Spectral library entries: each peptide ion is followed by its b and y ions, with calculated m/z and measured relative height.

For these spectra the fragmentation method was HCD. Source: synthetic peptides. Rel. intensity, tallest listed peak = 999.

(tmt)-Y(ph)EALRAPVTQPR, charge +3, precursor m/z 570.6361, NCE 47
175.119 / 719 = y1, 272.172 / 799 = y2, 349.203 / 100 = y6^2+, 400.230 / 160 = y3, 471.736 / 989 = b5^2+, 473.200 / 480 = b1,
501.278 / 619 = y4, 507.255 / 519 = b6^2+, 519.314 / 80 = y9^2+, 554.833 / 160 = y10^2+, 555.781 / 80 = b7^2+, 600.346 / 350 = y5,
602.242 / 939 = b2, 605.315 / 170 = b8^2+, 619.354 / 80 = y11^2+, 655.839 / 30 = b9^2+, 673.280 / 999 = b3, 697.399 / 999 = y6,
719.868 / 30 = b10^2+, 768.436 / 440 = y7, 786.364 / 300 = b4

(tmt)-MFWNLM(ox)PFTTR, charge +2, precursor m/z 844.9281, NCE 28
175.119 / 333 = y1, 361.211 / 999 = b1, 508.279 / 666 = b2, 621.336 / 333 = y5, 921.485 / 333 = b5, 1068.521 / 333 = b6

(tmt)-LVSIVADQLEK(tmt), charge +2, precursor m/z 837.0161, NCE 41
343.254 / 999 = b1, 376.276 / 490 = y1, 442.323 / 539 = b2, 505.318 / 290 = y2, 529.355 / 819 = b3, 618.402 / 180 = y3,
642.439 / 440 = b4, 741.507 / 310 = b5, 746.461 / 270 = y4, 812.544 / 110 = b6, 861.488 / 140 = y5, 927.571 / 260 = b7,
932.525 / 210 = y6, 1031.593 / 140 = y7, 1055.630 / 90 = b8, 1144.677 / 40 = y8, 1168.714 / 30 = b9, 1231.710 / 90 = y9,
1297.756 / 20 = b10, 1330.778 / 50 = y10

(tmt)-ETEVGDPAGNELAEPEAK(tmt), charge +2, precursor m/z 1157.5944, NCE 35
359.213 / 150 = b1, 376.276 / 180 = y1, 447.313 / 210 = y2, 460.260 / 90 = b2, 576.355 / 20 = y3, 589.303 / 340 = b3,
673.408 / 829 = y4, 688.371 / 170 = b4, 745.393 / 90 = b5, 802.451 / 130 = y5, 860.420 / 999 = b6, 873.488 / 130 = y6,
957.473 / 20 = b7, 986.572 / 70 = y7, 1028.510 / 60 = b8, 1085.531 / 30 = b9, 1115.615 / 30 = y8, 1199.574 / 40 = b10,
1229.657 / 20 = y9, 1286.679 / 50 = y10, 1328.617 / 60 = b11, 1357.716 / 20 = y11, 1441.701 / 40 = b12, 1454.769 / 250 = y12,
1512.738 / 40 = b13, 1626.817 / 30 = y14, 1641.781 / 60 = b14

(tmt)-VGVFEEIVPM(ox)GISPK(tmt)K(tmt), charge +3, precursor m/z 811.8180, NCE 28
329.239 / 91 = b1, 376.276 / 91 = y1, 386.260 / 30 = b2, 415.797 / 121 = y3^2+, 459.313 / 166 = y4^2+, 485.328 / 91 = b3,
515.855 / 15 = y5^2+, 544.366 / 61 = y6^2+, 632.397 / 61 = b4, 666.410 / 999 = y8^2+, 715.944 / 76 = y9^2+, 761.440 / 136 = b5,
772.486 / 30 = y10^2+, 830.586 / 136 = y3, 837.007 / 45 = y11^2+, 890.482 / 227 = b6, 901.529 / 30 = y12^2+, 917.618 / 151 = y4,
975.063 / 61 = y13^2+, 1003.566 / 197 = b7, 1053.108 / 45 = y15^2+, 1087.724 / 15 = y6, 1102.635 / 394 = b8, 1331.812 / 106 = y8

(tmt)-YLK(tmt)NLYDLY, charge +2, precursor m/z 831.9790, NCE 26
393.234 / 20 = b1, 489.313 / 30 = b4^2+, 506.318 / 20 = b2, 545.855 / 90 = b5^2+, 627.387 / 150 = b6^2+, 684.900 / 999 = b7^2+,
741.442 / 480 = b8^2+, 863.576 / 10 = b3, 1090.703 / 10 = b5, 1157.640 / 20 = y7, 1270.724 / 30 = y8

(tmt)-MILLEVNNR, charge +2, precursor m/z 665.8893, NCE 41
175.119 / 579 = y1, 289.162 / 160 = y2, 361.211 / 979 = b1, 403.205 / 100 = y3, 474.295 / 809 = b2, 502.273 / 480 = y4,
587.379 / 999 = b3, 631.316 / 100 = y5, 700.463 / 569 = b4, 744.400 / 210 = y6, 829.505 / 599 = b5, 857.484 / 300 = y7,
928.574 / 70 = b6, 970.568 / 220 = y8, 1042.617 / 20 = b7

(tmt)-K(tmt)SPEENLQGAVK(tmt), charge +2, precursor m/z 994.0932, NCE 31
376.276 / 999 = y1, 475.344 / 250 = y2, 546.381 / 140 = y3, 587.428 / 699 = b1, 603.403 / 410 = y4, 674.460 / 430 = b2,
692.895 / 130 = b8^2+, 721.406 / 150 = b9^2+, 731.461 / 170 = y5, 756.925 / 260 = b10^2+, 806.459 / 270 = b11^2+, 844.545 / 100 = y6,
900.555 / 160 = b4, 958.588 / 220 = y7, 1029.598 / 210 = b5, 1087.631 / 190 = y8, 1143.641 / 160 = b6, 1256.725 / 200 = b7,
1313.726 / 440 = y10, 1384.784 / 250 = b8, 1400.758 / 470 = y11, 1441.805 / 100 = b9, 1512.842 / 270 = b10, 1611.911 / 350 = b11